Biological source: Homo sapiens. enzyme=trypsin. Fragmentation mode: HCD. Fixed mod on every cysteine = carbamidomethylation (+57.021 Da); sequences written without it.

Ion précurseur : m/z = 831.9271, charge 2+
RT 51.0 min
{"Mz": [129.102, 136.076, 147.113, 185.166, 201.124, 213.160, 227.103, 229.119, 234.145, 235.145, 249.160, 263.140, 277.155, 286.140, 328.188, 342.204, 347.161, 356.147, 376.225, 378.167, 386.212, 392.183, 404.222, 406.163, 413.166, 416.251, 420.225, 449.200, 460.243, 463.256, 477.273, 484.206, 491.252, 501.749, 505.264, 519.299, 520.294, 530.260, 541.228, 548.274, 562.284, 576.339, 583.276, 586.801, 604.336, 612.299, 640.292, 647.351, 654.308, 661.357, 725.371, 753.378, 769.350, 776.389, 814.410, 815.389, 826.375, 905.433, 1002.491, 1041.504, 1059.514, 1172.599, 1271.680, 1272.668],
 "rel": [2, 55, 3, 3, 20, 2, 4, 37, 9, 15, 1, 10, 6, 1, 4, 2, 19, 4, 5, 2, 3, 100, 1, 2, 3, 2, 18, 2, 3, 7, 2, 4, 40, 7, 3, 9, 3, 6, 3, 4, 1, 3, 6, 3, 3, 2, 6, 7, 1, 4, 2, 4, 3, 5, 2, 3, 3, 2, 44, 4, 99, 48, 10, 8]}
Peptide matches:
1. DLYVLGPEEQVWSK	99%
Modified residues: none
Calculated mass: 1661.8301 Da
Precursor mass error: +5.7 ppm
Share of listed intensity explained: 86%
Backbone bonds with an ion: 12 of 13
Source protein: Kelch-like protein 34 (KLHL34, Q8N239)
Position in protein: 495-508
Measured neutral mass: 1661.840 Da
Order taken from the database: D1-L2
Labelled peaks: 147.113 y1, 234.145 y2, 420.225 y3, 519.299 y4, 647.351 y5, 776.389 y6, 905.433 y7, 1002.491 y8, 501.749 y8++, 1059.514 y9, 530.260 y9++, 1172.599 y10, 586.801 y10++, 229.119 b2, 392.183 b3, 491.252 b4, 604.336 b5, 661.357 b6, 129.102 y1-H2O, 1041.504 y9-H2O, 201.124 a2, 463.256 a4, 576.339 a5, 185.166 int VL-CO, 213.160 int VL, 227.103 int PE, 235.145 int YV-CO, 249.160 int LY-CO, 263.140 int YV, 277.155 int LY, 356.147 int PEE, 376.225 int LYV, 413.166 int GPEE, 484.206 int PEEQ, 583.276 int PEEQV, 769.350 int PEEQVW, 136.076 imm Y